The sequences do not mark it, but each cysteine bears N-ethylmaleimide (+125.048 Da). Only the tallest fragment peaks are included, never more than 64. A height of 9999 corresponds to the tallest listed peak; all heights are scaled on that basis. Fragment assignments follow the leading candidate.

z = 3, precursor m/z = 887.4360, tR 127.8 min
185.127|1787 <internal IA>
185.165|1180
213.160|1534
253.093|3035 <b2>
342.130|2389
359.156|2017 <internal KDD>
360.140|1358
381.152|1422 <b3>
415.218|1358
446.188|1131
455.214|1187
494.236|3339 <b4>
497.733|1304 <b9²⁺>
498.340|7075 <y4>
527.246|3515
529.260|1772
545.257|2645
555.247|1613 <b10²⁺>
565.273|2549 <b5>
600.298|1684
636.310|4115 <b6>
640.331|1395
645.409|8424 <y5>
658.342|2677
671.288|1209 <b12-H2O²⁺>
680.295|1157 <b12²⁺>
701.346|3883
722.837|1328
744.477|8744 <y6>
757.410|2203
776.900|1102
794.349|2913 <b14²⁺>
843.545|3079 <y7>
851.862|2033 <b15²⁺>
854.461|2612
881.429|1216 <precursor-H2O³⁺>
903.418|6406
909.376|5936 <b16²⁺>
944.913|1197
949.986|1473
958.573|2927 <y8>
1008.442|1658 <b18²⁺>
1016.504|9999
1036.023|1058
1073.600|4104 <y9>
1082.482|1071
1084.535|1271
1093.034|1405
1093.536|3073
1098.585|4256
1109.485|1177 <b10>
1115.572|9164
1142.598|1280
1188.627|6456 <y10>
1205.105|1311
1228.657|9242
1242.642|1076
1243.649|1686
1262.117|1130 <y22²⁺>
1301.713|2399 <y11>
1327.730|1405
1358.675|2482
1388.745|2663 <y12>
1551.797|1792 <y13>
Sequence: HDQIAAKDDDYSLDDDVVFPILR 99%
Monoisotopic mass: 2659.2766 Da
Matched intensity: 48%
Protein: DREAM (Strica, Q7KHK9)

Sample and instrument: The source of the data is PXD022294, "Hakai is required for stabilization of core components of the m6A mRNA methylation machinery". The biological source of the sample is Drosophila melanogaster. Sample conditions: strain: S2R+; material: cells; silac mix: Hakai knockdown (heavy) vs lacZ control knockdown (light), forward. For digestion, trypsin was used. Peptides were fragmented with HCD and the spectra were recorded on Q Exactive Plus.